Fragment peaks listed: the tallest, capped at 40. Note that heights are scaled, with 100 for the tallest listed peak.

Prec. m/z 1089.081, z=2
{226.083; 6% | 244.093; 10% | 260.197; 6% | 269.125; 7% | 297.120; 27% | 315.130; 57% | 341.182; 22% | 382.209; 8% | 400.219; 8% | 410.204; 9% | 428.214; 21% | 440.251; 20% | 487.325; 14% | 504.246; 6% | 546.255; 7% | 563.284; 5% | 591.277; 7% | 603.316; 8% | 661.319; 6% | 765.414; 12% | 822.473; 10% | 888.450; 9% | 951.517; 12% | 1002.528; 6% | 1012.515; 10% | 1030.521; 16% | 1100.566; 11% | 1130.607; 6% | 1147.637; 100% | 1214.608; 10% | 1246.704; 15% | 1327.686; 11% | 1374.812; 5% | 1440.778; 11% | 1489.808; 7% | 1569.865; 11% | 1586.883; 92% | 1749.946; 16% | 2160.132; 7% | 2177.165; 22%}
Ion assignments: y2+ +IK (260.197), y4+ +NL (487.325), y6+ +YD (765.414), y8+ +SV (951.517), y10+ +PV (1147.637), y11+ +V (1246.704), y12+ +K (1374.812), y14+ +PD (1586.883), y15+ +Y (1749.946), b2+ +EN (244.093), b3+ +A (315.130), b4+ +L (428.214), b5+ +Y (591.277), b9+ (1030.521), y10-NH3+ (1130.607), y14-NH3+ (1569.865), b2-H2O+ (226.083), b3-H2O+ (297.120), b4-H2O+ (410.204), b9-H2O+ (1012.515), a4+ (400.219), a5+ (563.284), a9+ (1002.528), int(PDK) (341.182), int(PDKV) (440.251), int(YPDK) (504.246), int(PVSVYD) (661.319)
Possible peptides:
#1 ENALYPDKVPVSVYDNLIK [0.99]
Mods: none; Chemical formula: C100H157N23O31; Monoisotopic mass: 2176.1416 Da; Intensity explained: 81%; Bonds covered: 11 of 18; Source protein: Oligopeptidase F (pepF, A0A0B7GXV6); Position in protein: 264-282; Stretches of unproven order: E1-N2, P6-D7, P10-V11, S12-V13, Y14-D15, N16-L17, I18-K19

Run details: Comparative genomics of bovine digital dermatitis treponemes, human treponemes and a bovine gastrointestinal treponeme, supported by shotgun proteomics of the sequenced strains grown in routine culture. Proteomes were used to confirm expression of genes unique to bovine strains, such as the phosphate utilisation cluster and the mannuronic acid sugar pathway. Recorded for this sample: organism: Treponema phagedenis; material: cell pellet. The digest was prepared with trypsin. For these measurements the instrument was Q Exactive.